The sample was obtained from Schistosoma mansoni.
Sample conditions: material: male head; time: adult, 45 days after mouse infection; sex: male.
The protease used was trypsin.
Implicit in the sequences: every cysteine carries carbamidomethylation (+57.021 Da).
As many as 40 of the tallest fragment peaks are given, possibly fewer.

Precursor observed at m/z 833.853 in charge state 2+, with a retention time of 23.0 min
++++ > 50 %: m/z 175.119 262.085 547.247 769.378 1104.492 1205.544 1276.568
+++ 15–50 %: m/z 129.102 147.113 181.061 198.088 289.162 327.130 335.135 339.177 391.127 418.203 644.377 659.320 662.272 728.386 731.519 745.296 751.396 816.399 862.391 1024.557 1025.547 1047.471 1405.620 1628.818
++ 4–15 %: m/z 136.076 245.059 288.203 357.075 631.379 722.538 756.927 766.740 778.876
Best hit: NM[Oxidation]EATGGQSIDEENR
Assignment confidence: 99%
Competing matches: nothing close
Monoisotopic mass: 1665.6900 Da
Bond coverage: 11 of 14
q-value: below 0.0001
Protein's organism: Schistosoma mansoni
Observed mass: 1665.691 Da
Order not shown by the fragments: N1-M2, G7-Q8, S9-I10
What each peak is: 175.119 -> y1; 198.088 -> b2-64; 245.059 -> b2-17; 262.085 -> b2; 289.162 -> y2; 327.130 -> b3-64; 391.127 -> b3; 418.203 -> y3; 547.247 -> y4; 662.272 -> y5; 862.391 -> y7; 1047.471 -> y9; 1104.492 -> y10; 1205.544 -> y11; 1276.568 -> y12; 1405.620 -> y13